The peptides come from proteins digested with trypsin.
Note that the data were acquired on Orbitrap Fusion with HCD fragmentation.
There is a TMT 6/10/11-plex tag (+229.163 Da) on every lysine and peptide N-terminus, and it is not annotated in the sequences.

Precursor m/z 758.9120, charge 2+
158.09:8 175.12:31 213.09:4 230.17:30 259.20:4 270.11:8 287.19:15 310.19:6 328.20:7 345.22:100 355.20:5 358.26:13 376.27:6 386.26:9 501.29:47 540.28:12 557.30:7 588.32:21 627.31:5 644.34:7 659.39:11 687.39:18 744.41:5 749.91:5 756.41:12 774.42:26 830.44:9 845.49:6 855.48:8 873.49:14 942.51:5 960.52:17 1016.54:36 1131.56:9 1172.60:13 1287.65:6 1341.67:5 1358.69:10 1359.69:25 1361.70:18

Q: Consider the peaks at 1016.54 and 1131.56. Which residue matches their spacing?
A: The difference is 115.02, which corresponds to aspartate (D), residue mass 115.03.

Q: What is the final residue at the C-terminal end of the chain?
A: R, arginine.

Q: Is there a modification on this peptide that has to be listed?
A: No, there is none to report.

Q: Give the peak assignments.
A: 175.12 y1 +R, 345.22 y3 +GL, 557.30 y5 +PD, 644.34 y6 +S, 830.44 y8 +SV, 1016.54 y10 +SV, 1131.56 y11 +D, 287.19 b1 +G, 386.26 b2 +V, 501.29 b3 +D, 588.32 b4 +S, 687.39 b5 +V, 774.42 b6 +S, 873.49 b7 +V, 960.52 b8 +S, 1172.60 b10 +PD, 158.09 y1-NH3, 328.20 y3-NH3, 540.28 y5-NH3, 627.31 y6-NH3, 756.41 b6-H2O, 855.48 b7-H2O, 942.51 b8-H2O, 259.20 a1, 358.26 a2, 659.39 a5, 845.49 a7, 749.91 precursor-H2O++, 213.09 internal PD, 270.11 internal PDG, 230.17 whole tag

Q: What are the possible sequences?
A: GVDSVSVSPDGLR
Est. probability: 99%
Other contenders: n/a